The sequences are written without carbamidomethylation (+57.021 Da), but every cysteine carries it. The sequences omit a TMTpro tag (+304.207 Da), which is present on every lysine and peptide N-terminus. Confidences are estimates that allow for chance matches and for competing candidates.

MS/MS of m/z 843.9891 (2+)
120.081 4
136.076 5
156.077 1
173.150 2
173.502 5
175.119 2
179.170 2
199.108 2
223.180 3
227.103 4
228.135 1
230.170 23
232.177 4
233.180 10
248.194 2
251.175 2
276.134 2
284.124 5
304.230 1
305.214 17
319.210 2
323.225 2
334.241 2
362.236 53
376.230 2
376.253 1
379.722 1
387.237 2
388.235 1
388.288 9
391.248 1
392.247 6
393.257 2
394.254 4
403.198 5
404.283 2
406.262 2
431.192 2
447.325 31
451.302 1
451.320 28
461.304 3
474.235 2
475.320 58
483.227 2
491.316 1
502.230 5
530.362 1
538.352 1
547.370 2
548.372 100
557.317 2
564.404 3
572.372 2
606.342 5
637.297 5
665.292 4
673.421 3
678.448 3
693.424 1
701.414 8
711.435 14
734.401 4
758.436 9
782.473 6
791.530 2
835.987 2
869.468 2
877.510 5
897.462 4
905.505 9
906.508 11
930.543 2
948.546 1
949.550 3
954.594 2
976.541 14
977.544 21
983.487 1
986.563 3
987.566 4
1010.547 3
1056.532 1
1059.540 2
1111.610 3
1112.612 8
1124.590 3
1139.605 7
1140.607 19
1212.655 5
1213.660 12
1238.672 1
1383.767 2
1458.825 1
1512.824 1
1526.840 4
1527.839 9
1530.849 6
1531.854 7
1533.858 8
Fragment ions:
451.320: y1
548.372: y2
711.435: y3
782.473: y4
986.563: y6
1212.655: y8
362.236: b1
475.320: b2
572.372: b3
701.414: b4
758.436: b5
905.505: b6
976.541: b7
1139.605: b8
530.362: y2-18
693.424: y3-18
334.241: a1
447.325: a2
673.421: a4
877.510: a6
948.546: a7
1111.610: a8
199.108: int(PE-28)
227.103: int(PE)
276.134: int(GFA)
284.124: int(PEG)
431.192: int(PEGF)
502.230: int(PEGFA)
665.292: int(PEGFAY)
120.081: immonium F
136.076: immonium Y
305.214: intact tag
Peptide matches:
1. GLPEGFAYPK (confidence 0.99)
Precursor error: -0.1 ppm | Cleavages seen: 9 of 9 | Order not shown by the fragments: none

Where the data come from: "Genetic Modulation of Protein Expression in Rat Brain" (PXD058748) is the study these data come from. In terms of species, the sample is from Rattus norvegicus. Experimental condition: material: whole brain. Proteins were cut into peptides with trypsin. Mass spectrometer: Orbitrap Fusion. Fragmentation method: HCD.